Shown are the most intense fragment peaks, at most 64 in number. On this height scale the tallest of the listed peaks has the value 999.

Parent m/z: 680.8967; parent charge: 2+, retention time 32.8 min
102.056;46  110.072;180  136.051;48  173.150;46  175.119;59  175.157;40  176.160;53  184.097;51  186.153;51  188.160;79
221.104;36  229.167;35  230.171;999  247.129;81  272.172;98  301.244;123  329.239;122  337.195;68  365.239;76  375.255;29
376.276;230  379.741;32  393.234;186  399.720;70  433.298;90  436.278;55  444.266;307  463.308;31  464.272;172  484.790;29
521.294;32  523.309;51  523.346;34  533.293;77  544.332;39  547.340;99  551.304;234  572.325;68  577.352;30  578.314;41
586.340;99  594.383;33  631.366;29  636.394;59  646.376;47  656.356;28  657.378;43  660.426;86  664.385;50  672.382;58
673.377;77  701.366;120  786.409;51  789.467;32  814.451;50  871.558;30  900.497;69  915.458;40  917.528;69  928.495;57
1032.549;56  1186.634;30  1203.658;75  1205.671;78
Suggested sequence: [+229.1629]-VDQELNGK[+229.1629] - 0.99
Modifications: a TMT 6/10/11-plex tag on the N-terminus and a TMT 6/10/11-plex tag on K8; Formula: C53[13C]8H103N13[15N]2O19; Mass error: +1.8 ppm; Bond coverage: 7 of 7; Species: Mus musculus; Order not shown by the fragments: none
Assigned peaks: [(376.276, "y1"), (433.298, "y2"), (547.340, "y3"), (660.426, "y4"), (789.467, "y5"), (917.528, "y6"), (1032.549, "y7"), (329.239, "b1"), (444.266, "b2"), (572.325, "b3"), (701.366, "b4"), (814.451, "b5"), (928.495, "b6"), (900.497, "y6-NH3"), (301.244, "a1"), (544.332, "a3"), (673.377, "a4"), (672.382, "precursor-NH3^2"), (102.056, "imm(E)"), (230.171, "cleaved tag")]

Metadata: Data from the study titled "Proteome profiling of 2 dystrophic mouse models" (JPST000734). The sample is from Mus musculus. Sample details: strain: C57BL/6 background; material: tibialis anterior muscle; health: mixed: healthy and Duchenne muscular dystrophy models; time: 16 weeks of age; multiplexed genotypes: wild type, mdx, mdx52 (3 mice each); fraction: IEF fraction 38. Enzyme used for proteolysis: trypsin. Fragmentation was carried out by HCD, with Q Exactive as the instrument.